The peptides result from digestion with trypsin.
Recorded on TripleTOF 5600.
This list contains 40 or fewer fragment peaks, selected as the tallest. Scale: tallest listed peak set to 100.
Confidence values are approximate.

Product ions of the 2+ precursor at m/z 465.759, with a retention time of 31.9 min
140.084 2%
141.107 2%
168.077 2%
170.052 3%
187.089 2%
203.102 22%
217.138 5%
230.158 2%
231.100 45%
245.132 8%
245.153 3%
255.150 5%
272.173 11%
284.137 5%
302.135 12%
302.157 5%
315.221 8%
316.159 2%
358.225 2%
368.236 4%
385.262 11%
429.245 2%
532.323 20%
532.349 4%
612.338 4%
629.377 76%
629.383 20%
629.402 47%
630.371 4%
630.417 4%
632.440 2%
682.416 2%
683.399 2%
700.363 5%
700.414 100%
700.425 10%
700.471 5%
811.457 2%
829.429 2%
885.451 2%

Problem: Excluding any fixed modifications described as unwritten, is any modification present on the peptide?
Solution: Negative.

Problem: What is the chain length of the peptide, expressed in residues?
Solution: It contains 8 residues.

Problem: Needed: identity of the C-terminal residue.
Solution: Arginine [R].

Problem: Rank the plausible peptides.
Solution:
- TEAPFLPR [99%]

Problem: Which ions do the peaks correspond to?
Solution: y2 +PR (272.173); y3 +L (385.262); y4 +F (532.323); y5 +P (629.377); y6 +A (700.414); b2 +TE (231.100); b3 +A (302.135); y2-17 (255.150); y3-17 (368.236); y5-17 (612.338); y6-17 (683.399); y7-18 (811.457); a2 (203.102); int PF-28 (217.138); int PF (245.132); int APFL (429.245); y5 13C (630.371)

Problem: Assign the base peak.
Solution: Peak m/z 700.414 -> y6: the last 6 residues (APFLPR), charge 1+.

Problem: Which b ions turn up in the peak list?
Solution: b2 and b3.

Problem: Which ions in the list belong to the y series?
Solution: y2, y3, y4, y5 and y6.

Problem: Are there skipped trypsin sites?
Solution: None.